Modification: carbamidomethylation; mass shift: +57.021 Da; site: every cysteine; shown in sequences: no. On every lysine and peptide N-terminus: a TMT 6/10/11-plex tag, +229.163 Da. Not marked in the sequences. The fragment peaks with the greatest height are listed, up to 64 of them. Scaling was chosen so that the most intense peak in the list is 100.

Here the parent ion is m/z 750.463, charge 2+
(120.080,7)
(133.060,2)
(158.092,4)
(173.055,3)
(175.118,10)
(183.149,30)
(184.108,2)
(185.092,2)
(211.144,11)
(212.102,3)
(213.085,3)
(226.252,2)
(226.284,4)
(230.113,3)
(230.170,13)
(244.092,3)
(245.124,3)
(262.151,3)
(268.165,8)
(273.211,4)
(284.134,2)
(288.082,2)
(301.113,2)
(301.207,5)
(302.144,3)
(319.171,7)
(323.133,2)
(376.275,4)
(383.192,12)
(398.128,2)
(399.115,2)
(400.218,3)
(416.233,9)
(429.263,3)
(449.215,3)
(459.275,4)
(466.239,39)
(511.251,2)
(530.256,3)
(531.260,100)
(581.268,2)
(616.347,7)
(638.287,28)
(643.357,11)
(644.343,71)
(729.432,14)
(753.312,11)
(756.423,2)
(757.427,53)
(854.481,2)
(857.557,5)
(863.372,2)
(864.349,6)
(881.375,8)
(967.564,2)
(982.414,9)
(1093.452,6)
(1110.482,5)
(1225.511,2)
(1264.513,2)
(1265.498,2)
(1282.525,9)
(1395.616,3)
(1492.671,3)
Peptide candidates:
1) AQVDPLSALK (confidence 90%)
PTMs: only the fixed ones | Molecular formula: C62[13C]8H120N14[15N]2O19 | Backbone bonds with an ion: 4 of 9 | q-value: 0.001 | Organism: Homo sapiens | Precursor neutral mass: 1498.911 Da | Order not shown by the fragments: V3-D4, P5-L9
Identified fragments: 230.170 (cleaved tag), 273.211 (a1), 301.207 (b1), 376.275 (y1), 429.263 (b2), 643.357 (b4), 857.557 (y6)

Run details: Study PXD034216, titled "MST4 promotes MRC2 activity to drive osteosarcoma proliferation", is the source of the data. The sample was obtained from Homo sapiens. Sample details: strain: SaOS-2; material: osteosarcoma cells; tmt mix: MST4 overexpression and empty vector control, three replicates each. Protein digestion was performed with trypsin. Run on Orbitrap Fusion, fragmented with HCD.